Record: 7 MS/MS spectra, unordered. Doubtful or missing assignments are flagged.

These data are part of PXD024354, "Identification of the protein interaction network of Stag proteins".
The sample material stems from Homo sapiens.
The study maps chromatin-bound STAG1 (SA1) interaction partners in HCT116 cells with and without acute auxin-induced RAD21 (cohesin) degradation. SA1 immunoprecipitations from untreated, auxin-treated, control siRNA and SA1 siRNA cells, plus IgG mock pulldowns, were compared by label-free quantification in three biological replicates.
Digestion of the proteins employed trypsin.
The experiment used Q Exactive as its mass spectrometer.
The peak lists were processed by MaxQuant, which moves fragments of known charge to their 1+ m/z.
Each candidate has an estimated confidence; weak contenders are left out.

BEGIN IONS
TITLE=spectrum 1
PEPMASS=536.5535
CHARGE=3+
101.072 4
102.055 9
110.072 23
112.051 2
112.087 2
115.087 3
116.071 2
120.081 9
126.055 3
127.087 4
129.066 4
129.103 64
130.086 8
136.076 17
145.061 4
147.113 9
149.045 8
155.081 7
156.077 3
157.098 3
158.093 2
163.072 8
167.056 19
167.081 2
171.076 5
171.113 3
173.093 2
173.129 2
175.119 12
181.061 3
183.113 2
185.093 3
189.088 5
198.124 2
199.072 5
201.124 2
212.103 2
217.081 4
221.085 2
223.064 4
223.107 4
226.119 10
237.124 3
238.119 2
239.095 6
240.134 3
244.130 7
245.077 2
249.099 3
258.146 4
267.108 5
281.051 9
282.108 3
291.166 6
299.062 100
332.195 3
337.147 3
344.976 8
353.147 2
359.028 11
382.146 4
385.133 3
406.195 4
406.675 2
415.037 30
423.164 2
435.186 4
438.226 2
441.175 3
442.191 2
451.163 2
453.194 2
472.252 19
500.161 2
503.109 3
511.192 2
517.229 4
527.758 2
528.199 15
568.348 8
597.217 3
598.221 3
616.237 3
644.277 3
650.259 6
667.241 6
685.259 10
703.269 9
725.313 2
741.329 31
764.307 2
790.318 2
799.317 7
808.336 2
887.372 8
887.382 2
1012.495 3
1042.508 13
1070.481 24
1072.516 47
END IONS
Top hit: FDHESSPGTDEDKSG
Estimated confidence: 99%
Protein's organism: Homo sapiens
Marked peaks: imm. E 102.055, imm. H 110.072, imm. F 120.081, y2-H2O+ 145.061, y2+ 163.072, y3+ 291.166, b3-H2O+ 382.146, y4+ 406.195, y9++ 453.194, b4-H2O+ 511.192, y5-H2O+ 517.229, b10-H2O++ 528.199, b5-H2O+ 598.221, b5+ 616.237, y6+ 650.259, b6-H2O+ 685.259, b6+ 703.269, y8-H2O+ 790.318, y8+ 808.336, y9-H2O+ 887.372

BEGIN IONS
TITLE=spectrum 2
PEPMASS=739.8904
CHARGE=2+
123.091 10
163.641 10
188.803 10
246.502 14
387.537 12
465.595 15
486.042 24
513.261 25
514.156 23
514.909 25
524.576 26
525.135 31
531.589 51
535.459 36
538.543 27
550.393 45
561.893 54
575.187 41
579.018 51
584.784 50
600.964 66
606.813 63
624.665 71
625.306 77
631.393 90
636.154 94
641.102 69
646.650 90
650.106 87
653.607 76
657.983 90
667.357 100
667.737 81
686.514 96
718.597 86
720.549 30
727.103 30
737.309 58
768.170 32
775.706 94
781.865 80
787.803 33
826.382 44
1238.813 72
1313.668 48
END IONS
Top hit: SEPLLLSGDSVFSK
Estimated confidence: 60%
Alternative assignments: anything else - 40%
Marked peaks: y8+ 826.382

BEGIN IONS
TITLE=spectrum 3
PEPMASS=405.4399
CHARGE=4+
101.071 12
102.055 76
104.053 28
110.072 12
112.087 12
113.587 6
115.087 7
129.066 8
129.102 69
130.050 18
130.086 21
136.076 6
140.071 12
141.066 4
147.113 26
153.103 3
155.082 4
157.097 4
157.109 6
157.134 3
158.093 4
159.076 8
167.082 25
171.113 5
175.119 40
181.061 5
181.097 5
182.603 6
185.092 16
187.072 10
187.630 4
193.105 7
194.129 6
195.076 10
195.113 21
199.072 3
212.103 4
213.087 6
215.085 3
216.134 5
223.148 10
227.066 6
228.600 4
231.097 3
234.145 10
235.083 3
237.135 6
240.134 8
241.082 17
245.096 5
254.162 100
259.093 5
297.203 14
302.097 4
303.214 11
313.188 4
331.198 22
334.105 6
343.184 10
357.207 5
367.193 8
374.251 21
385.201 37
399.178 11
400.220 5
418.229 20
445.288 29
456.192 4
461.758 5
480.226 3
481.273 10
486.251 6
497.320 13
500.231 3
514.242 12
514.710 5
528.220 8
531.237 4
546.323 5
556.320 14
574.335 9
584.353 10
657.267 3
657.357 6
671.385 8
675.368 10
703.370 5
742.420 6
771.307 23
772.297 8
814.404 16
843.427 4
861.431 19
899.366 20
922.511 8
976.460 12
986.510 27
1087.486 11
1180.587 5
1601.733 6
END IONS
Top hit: RPMEEDGEEKSPSK
Estimated confidence: 99%
Protein's organism: Homo sapiens
Marked peaks: imm. E 102.055, imm. M 104.053, imm. R-NH3 112.087, y1-H2O+ 129.102, y1-NH3+ 130.086, y1+ 147.113, y3-H2O++ 157.097, b3++ 193.105, y2-H2O+ 216.134, y2+ 234.145, b2-NH3+ 237.135, b2+ 254.162, int. EDG 302.097, y3-H2O+ 313.188, y3+ 331.198, a3+ 357.207, b3-H2O+ 367.193, b3+ 385.201, y4-H2O+ 400.220, y4+ 418.229, a4+ 486.251, b4+ 514.242, y5+ 546.323, y6-H2O+ 657.357, y6+ 675.368, y8-H2O+ 843.427, y8+ 861.431, y9+ 976.460, y10-H2O+ 1087.486

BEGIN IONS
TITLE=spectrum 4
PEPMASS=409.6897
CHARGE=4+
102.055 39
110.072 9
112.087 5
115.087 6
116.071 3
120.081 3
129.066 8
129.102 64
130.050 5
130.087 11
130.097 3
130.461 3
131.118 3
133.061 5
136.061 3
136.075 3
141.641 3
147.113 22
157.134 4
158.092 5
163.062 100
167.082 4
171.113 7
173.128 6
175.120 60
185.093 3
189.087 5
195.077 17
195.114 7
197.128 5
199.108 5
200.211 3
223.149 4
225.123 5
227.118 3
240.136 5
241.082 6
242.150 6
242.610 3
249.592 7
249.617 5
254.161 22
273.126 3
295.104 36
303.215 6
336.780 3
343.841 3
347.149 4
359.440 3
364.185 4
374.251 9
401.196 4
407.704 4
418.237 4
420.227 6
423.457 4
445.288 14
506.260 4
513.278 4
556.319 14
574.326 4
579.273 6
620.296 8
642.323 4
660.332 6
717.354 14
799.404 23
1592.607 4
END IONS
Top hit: QM(ox)REEDQEEAAKR
Estimated confidence: 90%
Protein's organism: Homo sapiens
Marked peaks: imm. E 102.055, imm. R-NH3 112.087, y1-NH3+ 158.092, y1+ 175.120, y4++ 223.149, y2+ 303.215, y3+ 374.251, y7-NH3++ 407.704, y4+ 445.288, y5-H2O+ 556.319, y5+ 574.326

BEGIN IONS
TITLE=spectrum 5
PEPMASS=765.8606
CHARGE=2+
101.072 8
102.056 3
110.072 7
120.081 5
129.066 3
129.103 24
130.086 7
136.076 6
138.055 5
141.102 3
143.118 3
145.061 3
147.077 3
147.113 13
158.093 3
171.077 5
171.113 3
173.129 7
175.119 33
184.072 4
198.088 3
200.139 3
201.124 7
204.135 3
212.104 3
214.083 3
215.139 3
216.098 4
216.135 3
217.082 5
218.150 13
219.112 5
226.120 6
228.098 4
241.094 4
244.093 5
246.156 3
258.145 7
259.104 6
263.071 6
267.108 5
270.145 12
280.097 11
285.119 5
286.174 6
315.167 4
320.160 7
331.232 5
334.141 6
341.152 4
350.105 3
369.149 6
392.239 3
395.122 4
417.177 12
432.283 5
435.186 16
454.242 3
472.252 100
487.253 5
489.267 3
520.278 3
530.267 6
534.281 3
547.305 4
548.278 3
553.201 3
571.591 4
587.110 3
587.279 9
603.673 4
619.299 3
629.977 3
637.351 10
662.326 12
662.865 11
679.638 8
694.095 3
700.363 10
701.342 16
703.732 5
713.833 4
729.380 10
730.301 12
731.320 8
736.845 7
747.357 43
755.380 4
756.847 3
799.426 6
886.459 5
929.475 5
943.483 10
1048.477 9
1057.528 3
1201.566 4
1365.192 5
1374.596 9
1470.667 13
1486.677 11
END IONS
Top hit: SGGGAGSNGSVLDPAER
Estimated confidence: 99%
Marked peaks: imm. E 102.056, b2+ 145.061, y1-NH3+ 158.093, y1+ 175.119, b3-H2O+ 184.072, int. AGS-H2O 198.088, int. AGS 216.098, b4-H2O+ 241.094, b4+ 259.104, b6-H2O+ 369.149, y4-H2O+ 454.242, y4+ 472.252, y5+ 587.279, y6+ 700.363, y16-NH3++ 713.833, y7+ 799.426, y8+ 886.459, y9+ 943.483, y10+ 1057.528

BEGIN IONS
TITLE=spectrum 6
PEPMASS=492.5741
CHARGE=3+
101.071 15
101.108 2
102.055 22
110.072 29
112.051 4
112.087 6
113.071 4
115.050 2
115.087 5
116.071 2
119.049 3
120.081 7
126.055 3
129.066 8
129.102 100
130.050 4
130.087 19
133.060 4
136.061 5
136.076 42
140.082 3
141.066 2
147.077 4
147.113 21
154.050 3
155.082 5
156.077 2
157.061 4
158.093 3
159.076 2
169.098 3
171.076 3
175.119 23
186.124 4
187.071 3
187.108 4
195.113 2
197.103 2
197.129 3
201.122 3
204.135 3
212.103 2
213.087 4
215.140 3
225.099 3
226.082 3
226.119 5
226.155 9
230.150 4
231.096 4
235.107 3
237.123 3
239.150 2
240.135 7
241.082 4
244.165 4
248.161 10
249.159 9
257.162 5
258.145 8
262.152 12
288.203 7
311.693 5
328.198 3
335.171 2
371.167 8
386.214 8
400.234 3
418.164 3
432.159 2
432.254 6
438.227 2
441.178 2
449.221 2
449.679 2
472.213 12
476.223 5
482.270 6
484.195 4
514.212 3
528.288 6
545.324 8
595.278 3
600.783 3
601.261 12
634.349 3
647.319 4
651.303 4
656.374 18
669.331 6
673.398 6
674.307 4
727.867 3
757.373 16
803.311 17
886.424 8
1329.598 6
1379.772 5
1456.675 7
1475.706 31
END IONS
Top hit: GREEESDQIREK
Estimated confidence: 99%
Protein's organism: Homo sapiens
Marked peaks: imm. Q 101.071, imm. K 101.108, imm. E 102.055, imm. R-NH3 112.087, y1-H2O+ 129.102, y1-NH3+ 130.087, y1+ 147.113, b2-NH3+ 197.103, y2-H2O+ 258.145, y5-H2O++ 328.198, y3+ 432.254, y7++ 438.227, b4+ 472.213, b9-NH3++ 514.212, b10++ 600.783, b5+ 601.261, y5-NH3+ 656.374, y5+ 673.398, b7+ 803.311, b11+ 1329.598, precursor+ 1475.706

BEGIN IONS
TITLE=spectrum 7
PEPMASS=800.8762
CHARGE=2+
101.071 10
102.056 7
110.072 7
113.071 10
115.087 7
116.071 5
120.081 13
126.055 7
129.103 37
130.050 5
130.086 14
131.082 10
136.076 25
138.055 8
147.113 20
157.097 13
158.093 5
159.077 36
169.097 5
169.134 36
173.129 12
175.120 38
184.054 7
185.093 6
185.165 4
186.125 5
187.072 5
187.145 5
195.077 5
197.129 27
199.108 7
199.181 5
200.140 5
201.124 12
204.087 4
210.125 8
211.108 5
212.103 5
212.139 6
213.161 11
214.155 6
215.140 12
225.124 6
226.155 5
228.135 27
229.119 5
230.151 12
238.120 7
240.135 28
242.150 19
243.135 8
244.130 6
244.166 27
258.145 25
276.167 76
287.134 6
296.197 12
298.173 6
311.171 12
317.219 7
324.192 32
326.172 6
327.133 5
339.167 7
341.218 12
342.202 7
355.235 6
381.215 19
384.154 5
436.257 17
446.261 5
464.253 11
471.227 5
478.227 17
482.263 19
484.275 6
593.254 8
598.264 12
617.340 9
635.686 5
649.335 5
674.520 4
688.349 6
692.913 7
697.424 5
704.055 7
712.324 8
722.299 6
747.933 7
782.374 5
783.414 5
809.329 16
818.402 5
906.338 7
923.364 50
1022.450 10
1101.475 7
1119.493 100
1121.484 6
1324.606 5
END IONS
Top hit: (pyro)-QIVGTPVNSEDSDTR
Estimated confidence: 99%
Protein's organism: Homo sapiens
Marked peaks: imm. Q 101.071, imm. E 102.056, y1-NH3+ 158.093, y1+ 175.120, a2+ 197.129, b2+ 225.124, int. VGT-H2O 240.135, int. VGT 258.145, y2+ 276.167, a3+ 296.197, int. PVN 311.171, b3+ 324.192, b4+ 381.215, b5-H2O+ 464.253, y4+ 478.227, b5+ 482.263, y5+ 593.254, y6+ 722.299, y7+ 809.329, y8-NH3+ 906.338, y8+ 923.364, y9+ 1022.450, y10-H2O+ 1101.475, y10+ 1119.493